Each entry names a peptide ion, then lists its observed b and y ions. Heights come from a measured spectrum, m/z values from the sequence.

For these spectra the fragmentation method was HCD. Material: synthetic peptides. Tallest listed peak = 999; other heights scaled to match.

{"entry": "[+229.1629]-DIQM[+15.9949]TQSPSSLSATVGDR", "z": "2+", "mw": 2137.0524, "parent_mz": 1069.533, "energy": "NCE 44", "mz": [1405.692,1304.644,1176.585,1089.553,1049.513,992.501,962.481,905.469,818.437,733.375,705.353,618.321,586.340,547.283,545.280,458.281,446.236,347.167,345.197,290.146,175.119], "rel_int": [30,80,30,100,10,20,20,30,40,20,50,50,290,50,10,290,60,50,999,20,360], "label": ["y14","y13","y12","y11","b7","y10","b6","y9","y8","b4","y7","y6","b3","y5","y11^2","b2","y4","y3","b1","y2","y1"]}

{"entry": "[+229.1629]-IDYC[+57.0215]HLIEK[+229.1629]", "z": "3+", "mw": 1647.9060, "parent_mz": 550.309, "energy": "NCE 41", "mz": [918.434,868.545,781.375,731.486,621.345,618.402,516.263,505.318,459.721,458.281,434.776,376.276,343.254], "rel_int": [70,40,999,280,579,719,20,639,120,879,10,480,130], "label": ["b5","y5","b4","y4","b3","y3","b6^2","y2","b5^2","b2","y5^2","y1","b1"]}

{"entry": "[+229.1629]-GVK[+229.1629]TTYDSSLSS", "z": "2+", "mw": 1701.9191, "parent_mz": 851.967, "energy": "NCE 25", "mz": [1317.674,1310.736,1223.704,1108.677,945.613,799.445,755.930,743.518,699.387,655.871,612.355,554.842,480.230,386.260,306.166,287.192,193.082], "rel_int": [10,10,20,10,20,749,879,20,529,170,999,90,10,40,10,20,30], "label": ["y10","b8","b7","b6","b5","b11^2","b10^2","b3","b9^2","b8^2","b7^2","b6^2","y5","b2","y3","b1","y2"]}

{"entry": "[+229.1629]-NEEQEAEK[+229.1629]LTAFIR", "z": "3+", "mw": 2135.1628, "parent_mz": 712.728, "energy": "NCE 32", "mz": [1059.479,981.533,930.437,924.991,896.986,859.399,851.457,832.464,815.938,767.943,765.414,730.357,720.440,708.872,703.914,639.393,607.356,603.874,602.298,539.353,506.309,473.256,435.271,344.213,288.203,175.119], "rel_int": [171,973,145,999,276,355,710,473,276,421,355,250,131,486,171,946,184,171,315,460,92,394,79,184,66,933], "label": ["b7","b13^2","b6","b12^2","y13^2","b5","b11^2","y12^2","b10^2","y11^2","b9^2","b4","y6","b8^2","y10^2","y9^2","y5","y8^2","b3","y7^2","y4","b2","y3","b1","y2","y1"]}

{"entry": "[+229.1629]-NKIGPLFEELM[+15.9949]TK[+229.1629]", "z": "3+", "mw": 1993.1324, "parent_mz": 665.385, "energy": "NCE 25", "mz": [1409.755,1370.788,1352.733,1257.704,1142.596,1128.661,999.619,995.528,866.485,852.550,761.923,759.415,737.443,705.381,685.898,676.870,642.414,629.356,624.359,585.392,571.802,564.834,500.313,498.268,477.323,472.308,433.746,426.779,376.276,370.237,369.225,312.683], "rel_int": [20,50,30,200,140,190,200,310,310,260,50,250,480,130,440,210,200,889,999,260,80,270,220,30,819,280,60,140,539,60,260,110], "label": ["y10","b10","y9","b9","y7","b8","b7","y6","y5","b6","y11^2","b11^2","y4","y10^2","b10^2","y9^2","b4","b9^2","y3","b3","y7^2","b8^2","b7^2","y6^2","y2","b2","y5^2","b6^2","y1","b5^2","y4^2","y3^2"]}